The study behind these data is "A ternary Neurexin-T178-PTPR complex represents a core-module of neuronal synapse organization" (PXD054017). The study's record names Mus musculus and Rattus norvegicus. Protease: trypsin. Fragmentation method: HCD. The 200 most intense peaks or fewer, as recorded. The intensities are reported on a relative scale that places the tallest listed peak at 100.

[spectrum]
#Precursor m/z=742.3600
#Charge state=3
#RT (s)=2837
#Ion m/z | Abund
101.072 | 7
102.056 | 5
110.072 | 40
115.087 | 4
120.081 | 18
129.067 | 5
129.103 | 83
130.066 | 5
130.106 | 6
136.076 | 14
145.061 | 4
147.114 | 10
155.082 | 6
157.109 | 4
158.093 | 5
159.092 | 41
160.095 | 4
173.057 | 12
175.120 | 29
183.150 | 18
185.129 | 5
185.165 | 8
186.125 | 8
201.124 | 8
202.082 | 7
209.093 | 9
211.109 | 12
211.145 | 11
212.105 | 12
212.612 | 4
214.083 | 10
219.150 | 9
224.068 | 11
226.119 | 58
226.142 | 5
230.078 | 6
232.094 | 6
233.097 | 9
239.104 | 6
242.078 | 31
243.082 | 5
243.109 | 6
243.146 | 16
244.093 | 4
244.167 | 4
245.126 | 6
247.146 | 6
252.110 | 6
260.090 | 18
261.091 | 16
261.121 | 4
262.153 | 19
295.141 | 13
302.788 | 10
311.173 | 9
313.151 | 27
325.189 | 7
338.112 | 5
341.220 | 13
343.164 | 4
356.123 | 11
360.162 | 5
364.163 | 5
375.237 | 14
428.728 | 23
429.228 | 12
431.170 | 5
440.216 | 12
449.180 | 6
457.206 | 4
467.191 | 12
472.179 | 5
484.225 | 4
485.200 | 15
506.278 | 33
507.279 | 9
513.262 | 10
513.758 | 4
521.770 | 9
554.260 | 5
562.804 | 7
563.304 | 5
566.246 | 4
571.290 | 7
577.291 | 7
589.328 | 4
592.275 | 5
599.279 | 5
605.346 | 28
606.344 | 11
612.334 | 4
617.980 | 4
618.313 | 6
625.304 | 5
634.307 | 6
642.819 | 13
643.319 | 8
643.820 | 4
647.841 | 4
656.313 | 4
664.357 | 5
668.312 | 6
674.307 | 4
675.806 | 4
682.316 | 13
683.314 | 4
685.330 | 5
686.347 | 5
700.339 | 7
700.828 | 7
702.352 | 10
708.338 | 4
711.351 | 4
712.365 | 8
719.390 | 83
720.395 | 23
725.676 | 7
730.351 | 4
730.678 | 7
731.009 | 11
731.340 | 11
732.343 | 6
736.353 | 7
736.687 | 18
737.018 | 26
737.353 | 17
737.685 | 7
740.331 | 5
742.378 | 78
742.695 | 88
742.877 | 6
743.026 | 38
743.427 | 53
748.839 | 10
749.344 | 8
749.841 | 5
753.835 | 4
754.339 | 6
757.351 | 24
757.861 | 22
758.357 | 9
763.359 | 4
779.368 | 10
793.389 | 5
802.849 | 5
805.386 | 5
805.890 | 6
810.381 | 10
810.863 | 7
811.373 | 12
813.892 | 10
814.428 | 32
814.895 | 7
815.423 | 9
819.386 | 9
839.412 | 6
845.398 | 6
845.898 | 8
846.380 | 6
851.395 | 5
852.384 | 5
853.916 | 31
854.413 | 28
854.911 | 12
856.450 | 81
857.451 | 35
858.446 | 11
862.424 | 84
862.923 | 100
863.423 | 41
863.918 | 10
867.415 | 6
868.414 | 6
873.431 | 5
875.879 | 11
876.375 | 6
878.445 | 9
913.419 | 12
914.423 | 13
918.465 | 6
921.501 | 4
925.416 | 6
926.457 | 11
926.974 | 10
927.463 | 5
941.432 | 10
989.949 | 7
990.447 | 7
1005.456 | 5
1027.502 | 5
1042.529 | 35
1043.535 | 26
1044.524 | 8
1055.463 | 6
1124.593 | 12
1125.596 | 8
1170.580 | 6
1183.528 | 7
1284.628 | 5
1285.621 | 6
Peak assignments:
- y14++ isotope, 862.923
- y14++, 862.424
- y6, 719.390
- y7, 856.450
- y14++ 2nd isotope, 863.423
- imm. W, 159.092
- imm. H, 110.072
- y7 isotope, 857.451
- y8, 1042.529
- y4, 506.278
- b3-H2O, 242.078
- y14-NH3++, 853.916
- y1, 175.120
- y5, 605.346
- y14-NH3++ isotope, 854.413
- precursor-NH3+++ isotope, 737.018
- y8 isotope, 1043.535
- y12++, 757.351
- y7++, 428.728
- y6 isotope, 720.395
- y2, 262.153
- precursor-NH3+++, 736.687
- internal PL-CO, 183.150
- b3, 260.090
- precursor-NH3+++ 2nd isotope, 737.353
- internal NK, 243.146
- b5-NH3, 485.200
- y3, 375.237
- y10++, 642.819
- internal PLNDNQ, 682.316
- b2, 173.057
- y7++ isotope, 429.228
- internal PLND, 440.216
- y14-NH3++ 2nd isotope, 854.911
- b4-H2O, 356.123
- internal PL, 211.145
- y5 isotope, 606.344
- b9, 941.432
- y14++ 3rd isotope, 863.918
- y8-NH3++, 513.262
- y13++, 813.892
- y12-NH3++, 748.839
- y4 isotope, 507.279
- y8++, 521.770
- y10++ isotope, 643.319
- b7, 712.365
- y12-NH3++ isotope, 749.344
- internal IS, 201.124
- b11, 1183.528
- imm. Q, 101.072
- internal PLN, 325.189
- b14++, 810.863
- y9-NH3++, 577.291
- precursor-NH3+++ 3rd isotope, 737.685
- a6, 571.290
- y11++, 700.339
- precursor-H2O+++, 736.353
- internal SN, 202.082
- b13++ isotope, 754.339
- internal NQ, 243.109
- y7-NH3, 839.412
- internal ND, 230.078
- y10-NH3++, 634.307
- y2-NH3, 245.126
- internal HN, 252.110
- y9, 1170.580
- y13-NH3++ isotope, 805.890
- y10 isotope, 1285.621
- a3, 232.094
- b3-H2O isotope, 243.082
- b15-H2O++, 851.395
- y1-NH3, 158.093
- y12-NH3++ 2nd isotope, 749.841
- y10, 1284.628
- internal PLNDN, 554.260
- b11++, 592.275
- internal NDNQ, 472.179
- y13-NH3++, 805.386
- b6, 599.279
- internal NQWH, 566.246
- internal PLNDNQ isotope, 683.314
- imm. W isotope, 160.095
- internal LNDN, 457.206
- y1-H2O, 157.109
- internal LND, 343.164
- y10++ 2nd isotope, 643.820
- a2, 145.061
- b13++, 753.835
Likeliest peptide: [+27.9949]-GSSNKPLNDNQWHNVMISR - moderate, 80%; GS[+27.9949]SNKPLNDNQWHNVMISR - very low, 5%